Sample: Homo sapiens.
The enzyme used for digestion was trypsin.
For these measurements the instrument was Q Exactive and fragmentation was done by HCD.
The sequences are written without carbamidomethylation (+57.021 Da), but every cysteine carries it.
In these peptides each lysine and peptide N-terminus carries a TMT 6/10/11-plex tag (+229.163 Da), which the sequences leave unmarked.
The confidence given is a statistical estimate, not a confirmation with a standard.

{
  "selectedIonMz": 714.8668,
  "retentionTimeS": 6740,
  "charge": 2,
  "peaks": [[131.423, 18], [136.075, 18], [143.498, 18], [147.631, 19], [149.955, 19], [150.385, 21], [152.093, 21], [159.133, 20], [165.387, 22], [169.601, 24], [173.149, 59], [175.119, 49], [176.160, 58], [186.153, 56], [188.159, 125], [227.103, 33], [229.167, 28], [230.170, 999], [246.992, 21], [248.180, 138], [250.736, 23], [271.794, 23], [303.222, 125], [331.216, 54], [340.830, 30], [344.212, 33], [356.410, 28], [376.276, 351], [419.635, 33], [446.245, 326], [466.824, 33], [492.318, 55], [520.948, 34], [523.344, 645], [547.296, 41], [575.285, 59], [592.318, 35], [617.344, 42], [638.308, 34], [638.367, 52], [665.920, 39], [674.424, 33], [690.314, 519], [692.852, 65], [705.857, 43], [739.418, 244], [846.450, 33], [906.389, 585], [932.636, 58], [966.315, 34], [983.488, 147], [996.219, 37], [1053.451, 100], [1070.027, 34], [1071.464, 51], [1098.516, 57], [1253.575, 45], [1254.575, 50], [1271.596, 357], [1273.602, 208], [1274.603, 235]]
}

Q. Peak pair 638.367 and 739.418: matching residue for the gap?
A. Gap 101.051: threonine (T), residue mass 101.048.

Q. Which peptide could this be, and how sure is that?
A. TDEDTDFK - confident

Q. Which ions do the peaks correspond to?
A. 230.170 [whole tag] | 303.222 [a1] | 331.216 [b1] | 376.276 [y1] | 446.245 [b2] | 523.344 [y2] | 547.296 [a3] | 575.285 [b3] | 638.367 [y3] | 690.314 [b4] | 705.857 [prec-H2O++] | 739.418 [y4] | 906.389 [b6] | 983.488 [y6] | 1053.451 [b7] | 1098.516 [y7]

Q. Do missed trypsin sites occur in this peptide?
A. No site was missed.

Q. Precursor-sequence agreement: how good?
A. Theoretical m/z = 714.8666, thus error = +0.3 ppm.

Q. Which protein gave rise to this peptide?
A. Intersectin-2 (ITSN2, Q9NZM3), residues 1319 to 1326.

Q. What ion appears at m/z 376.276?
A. m/z 376.276 is labelled y1, which refers to the last residue (K), charge 1+.